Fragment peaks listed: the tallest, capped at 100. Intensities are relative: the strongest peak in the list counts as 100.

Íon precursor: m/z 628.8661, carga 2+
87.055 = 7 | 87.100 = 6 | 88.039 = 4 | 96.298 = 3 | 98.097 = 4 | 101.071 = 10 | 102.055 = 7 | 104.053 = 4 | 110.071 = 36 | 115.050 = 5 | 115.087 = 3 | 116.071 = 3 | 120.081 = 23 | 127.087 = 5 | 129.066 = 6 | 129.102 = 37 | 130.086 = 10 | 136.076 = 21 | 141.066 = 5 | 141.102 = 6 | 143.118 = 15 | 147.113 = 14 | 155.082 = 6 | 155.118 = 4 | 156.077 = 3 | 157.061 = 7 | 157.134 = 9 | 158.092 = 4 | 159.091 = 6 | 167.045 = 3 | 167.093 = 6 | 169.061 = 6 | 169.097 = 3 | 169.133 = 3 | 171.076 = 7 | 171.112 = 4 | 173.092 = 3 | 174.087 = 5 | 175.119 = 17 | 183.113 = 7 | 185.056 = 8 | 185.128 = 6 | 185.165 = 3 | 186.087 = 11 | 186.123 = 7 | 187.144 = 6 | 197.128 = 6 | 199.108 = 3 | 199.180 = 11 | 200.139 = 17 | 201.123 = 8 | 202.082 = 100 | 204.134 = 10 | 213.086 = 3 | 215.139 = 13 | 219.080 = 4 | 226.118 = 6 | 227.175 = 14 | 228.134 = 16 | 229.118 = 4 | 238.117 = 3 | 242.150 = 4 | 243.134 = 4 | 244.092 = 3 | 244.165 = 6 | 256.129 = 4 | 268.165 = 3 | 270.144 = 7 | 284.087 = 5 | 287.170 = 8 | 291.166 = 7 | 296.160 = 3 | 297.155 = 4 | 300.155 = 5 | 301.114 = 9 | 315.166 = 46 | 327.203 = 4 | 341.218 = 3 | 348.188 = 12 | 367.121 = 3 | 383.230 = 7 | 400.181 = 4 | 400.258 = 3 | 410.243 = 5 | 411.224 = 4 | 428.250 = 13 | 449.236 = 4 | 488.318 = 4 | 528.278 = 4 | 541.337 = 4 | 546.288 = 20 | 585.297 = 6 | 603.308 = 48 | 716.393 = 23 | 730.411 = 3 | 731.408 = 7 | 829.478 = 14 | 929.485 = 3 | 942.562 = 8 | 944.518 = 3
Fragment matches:
m/z 87.055: imm. N
m/z 127.087: int GP-CO
m/z 129.102: y1-H2O+
m/z 130.086: y1-NH3+
m/z 143.118: int IG-CO
m/z 147.113: y1+
m/z 155.082: int GP
m/z 171.112: int IG
m/z 174.087: a2+
m/z 185.056: b2-NH3+
m/z 186.123: y2-H2O+
m/z 199.108: int PT
m/z 199.180: int IL-CO
m/z 200.139: int NI-CO
m/z 202.082: b2+
m/z 204.134: y2+
m/z 227.175: int IL
m/z 228.134: int NI
m/z 238.117: int GPT-H2O
m/z 256.129: int GPT
m/z 268.165: int IGP
m/z 287.170: a3+
m/z 291.166: y3+
m/z 297.155: b3-H2O+
m/z 315.166: b3+
m/z 341.218: int NIL
m/z 348.188: y4+
m/z 400.181: int PTGSG
m/z 400.258: a4+
m/z 410.243: b4-H2O+
m/z 411.224: b4-NH3+
m/z 428.250: b4+
m/z 449.236: y5+
m/z 528.278: y6-H2O+
m/z 541.337: b5+
m/z 546.288: y6+
m/z 585.297: y7-H2O+
m/z 603.308: y7+
m/z 716.393: y8+
m/z 829.478: y9+
m/z 942.562: y10+
Candidate: SNILLIGPTGSGK, 99%
Theoretical neutral mass: 1255.7136 Da
Precursor error: +3.2 ppm
Organism: Escherichia coli
Measured neutral mass: 1255.718 Da
Order not fixed by the main ion series: S1-N2

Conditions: Taxonomy: Escherichia coli. The protease used was trypsin. MS/MS on Q Exactive, fragmentation by HCD.